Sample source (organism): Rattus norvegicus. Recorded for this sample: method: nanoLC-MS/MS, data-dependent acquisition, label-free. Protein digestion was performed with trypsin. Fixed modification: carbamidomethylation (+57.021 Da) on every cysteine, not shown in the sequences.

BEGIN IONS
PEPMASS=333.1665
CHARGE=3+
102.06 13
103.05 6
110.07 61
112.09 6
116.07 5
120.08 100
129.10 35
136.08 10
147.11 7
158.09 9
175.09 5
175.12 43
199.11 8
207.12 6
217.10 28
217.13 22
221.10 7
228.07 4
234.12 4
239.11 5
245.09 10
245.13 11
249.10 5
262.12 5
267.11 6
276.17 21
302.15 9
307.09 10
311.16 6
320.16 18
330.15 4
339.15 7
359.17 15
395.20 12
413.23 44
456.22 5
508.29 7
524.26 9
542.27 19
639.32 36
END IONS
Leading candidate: PFNPEHTR
Probability correct: 0.99
Precursor mass error: -0.1 ppm
Intensity explained: 74%
Fragment assignments: {"y1+": 175.12, "y2+": 276.17, "y3+": 413.23, "y3++": 207.12, "y4+": 542.27, "y5+": 639.32, "y5++": 320.16, "b2+": 245.13, "b3+": 359.17, "b4+": 456.22, "y1-NH3+": 158.09, "y4-H2O+": 524.26, "y5-H2O++": 311.16, "a2+": 217.13, "internal-HT-H2O": 221.10, "internal-FN-CO": 234.12, "internal-HT": 239.11, "internal-EH-H2O": 249.10, "internal-FN": 262.12, "internal-EH": 267.11, "immonium E": 102.06, "immonium H": 110.07, "immonium R-NH3": 112.09, "immonium F": 120.08}